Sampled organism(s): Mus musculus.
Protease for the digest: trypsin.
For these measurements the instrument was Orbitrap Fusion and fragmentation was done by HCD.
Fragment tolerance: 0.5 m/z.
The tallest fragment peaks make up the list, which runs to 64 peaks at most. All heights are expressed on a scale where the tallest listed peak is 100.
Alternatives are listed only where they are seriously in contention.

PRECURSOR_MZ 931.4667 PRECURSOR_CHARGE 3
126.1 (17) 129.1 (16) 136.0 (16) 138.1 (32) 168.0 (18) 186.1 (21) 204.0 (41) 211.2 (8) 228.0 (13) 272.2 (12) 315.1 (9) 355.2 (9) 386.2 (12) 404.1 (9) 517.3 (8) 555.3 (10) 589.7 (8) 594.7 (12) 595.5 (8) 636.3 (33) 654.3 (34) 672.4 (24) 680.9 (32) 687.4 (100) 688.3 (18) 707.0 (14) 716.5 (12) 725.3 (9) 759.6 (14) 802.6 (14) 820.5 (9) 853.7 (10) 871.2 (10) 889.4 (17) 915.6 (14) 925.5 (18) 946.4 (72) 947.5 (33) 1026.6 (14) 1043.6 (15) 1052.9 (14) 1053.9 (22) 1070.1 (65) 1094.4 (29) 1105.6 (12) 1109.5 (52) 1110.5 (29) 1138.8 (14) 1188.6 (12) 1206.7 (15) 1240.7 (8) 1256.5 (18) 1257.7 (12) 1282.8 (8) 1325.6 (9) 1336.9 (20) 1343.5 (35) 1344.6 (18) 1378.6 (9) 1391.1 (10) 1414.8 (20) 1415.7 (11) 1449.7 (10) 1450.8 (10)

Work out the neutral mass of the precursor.
The calculation (m/z − 1.00728) × 3 returns 2791.378 Da.

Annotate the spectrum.
138.1 y2++, 687.4 y6, 889.4 y8, 946.4 y9, 1109.5 y10, 555.3 y10++, 1256.5 y11, 1343.5 y12, 672.4 y12++, 1414.8 y13, 1070.1 y21++, 1138.8 y22++, 404.1 b5, 517.3 b6, 1105.6 b12, 1206.7 b13, 1378.6 b15, 1449.7 b16, 725.3 b16++, 1053.9 b22++, 129.1 y1-H2O, 1325.6 y12-H2O, 228.0 b3-H2O, 315.1 b4-H2O, 386.2 b5-H2O, 636.3 b7-H2O, 1188.6 b13-H2O, 680.9 b15-H2O++, 716.5 b16-H2O++, 654.3 b7 or b14++, 925.5 precursor-H2O+++, 136.0 imm(Y), 688.3 y6 isotope, 947.5 y9 isotope, 1110.5 y10 isotope, 1257.7 y11 isotope, 1344.6 y12 isotope, 1415.7 y13 isotope, 1450.8 b16 isotope

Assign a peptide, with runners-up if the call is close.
{"SSASAIHPPGSLTTAASFYGSDPSDLKK": 0.99}

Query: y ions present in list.
y2, y6, y8, y9, y10, y11, y12, y13, y21 and y22.

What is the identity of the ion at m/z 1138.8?
mz=1138.8; ion=y22++; description=the last 22 residues (HPPGSLTTAASFYGSDPSDLKK), charge 2+

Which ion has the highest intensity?
m/z 687.4 is identified as y6, representing the last 6 residues (PSDLKK), charge 1+.

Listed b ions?
b5, b6, b12, b13, b15, b16 and b22.